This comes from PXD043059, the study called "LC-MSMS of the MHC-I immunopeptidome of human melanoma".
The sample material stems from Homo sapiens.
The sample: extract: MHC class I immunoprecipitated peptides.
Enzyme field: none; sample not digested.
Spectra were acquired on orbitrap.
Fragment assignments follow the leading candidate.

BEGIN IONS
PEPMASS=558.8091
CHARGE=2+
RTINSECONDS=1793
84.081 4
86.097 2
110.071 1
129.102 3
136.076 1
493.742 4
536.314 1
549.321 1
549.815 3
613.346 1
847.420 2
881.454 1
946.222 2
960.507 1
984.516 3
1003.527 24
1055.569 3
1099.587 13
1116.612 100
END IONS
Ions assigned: -
Sequence: no reliable match